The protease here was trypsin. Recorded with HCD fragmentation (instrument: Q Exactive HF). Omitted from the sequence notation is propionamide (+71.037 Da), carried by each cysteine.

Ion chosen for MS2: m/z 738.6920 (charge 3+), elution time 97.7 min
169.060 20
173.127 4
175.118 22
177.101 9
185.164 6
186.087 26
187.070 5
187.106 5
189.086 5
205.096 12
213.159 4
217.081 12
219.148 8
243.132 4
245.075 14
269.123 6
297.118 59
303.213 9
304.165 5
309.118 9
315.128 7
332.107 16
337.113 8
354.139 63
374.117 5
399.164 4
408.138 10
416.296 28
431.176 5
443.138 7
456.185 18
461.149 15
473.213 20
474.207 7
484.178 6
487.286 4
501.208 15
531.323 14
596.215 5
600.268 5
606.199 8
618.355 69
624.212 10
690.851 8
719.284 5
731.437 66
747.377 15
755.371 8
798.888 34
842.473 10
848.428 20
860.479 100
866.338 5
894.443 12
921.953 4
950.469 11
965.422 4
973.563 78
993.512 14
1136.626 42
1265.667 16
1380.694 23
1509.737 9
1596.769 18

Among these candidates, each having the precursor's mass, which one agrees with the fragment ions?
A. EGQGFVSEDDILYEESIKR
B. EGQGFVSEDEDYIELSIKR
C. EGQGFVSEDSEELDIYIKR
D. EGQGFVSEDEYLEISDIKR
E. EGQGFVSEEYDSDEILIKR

Candidate D. Matched fragment ions of the b and y series: 15 for A, 16 for B, 15 for C, 22 for D and 16 for E.

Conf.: 99%
Marked peaks: 860.479 -> y7, 973.563 -> y8, 618.355 -> y5, 731.437 -> y6, 354.139 -> b4-H2O, 297.118 -> b3-H2O, 1136.626 -> y9, 798.888 -> y13++, 416.296 -> y3, 186.087 -> internal-GQ, 1380.694 -> y11, 175.118 -> y1, 848.428 -> y14++, 169.060 -> b2-H2O, 1596.769 -> y13, 1265.667 -> y10, 332.107 -> internal-SED, 461.149 -> internal-SEDE, 501.208 -> b5-H2O, 245.075 -> internal-ED, 531.323 -> y4, 205.096 -> internal-GF, 217.081 -> internal-SE, 950.469 -> y16++, 408.138 -> internal-DEY, 842.473 -> y7-H2O, 177.101 -> internal-GF-CO, 303.213 -> y2, 1509.737 -> y12, 690.851 -> y11++, 755.371 -> y12++, 315.128 -> b3, 431.176 -> internal-VSED, 304.165 -> internal-GFV, 189.086 -> internal-SE-CO, 187.070 -> b2, 187.106 -> internal-VS, 374.117 -> internal-EDE, 921.953 -> y15++, 243.132 -> internal-LE, 487.286 -> y8++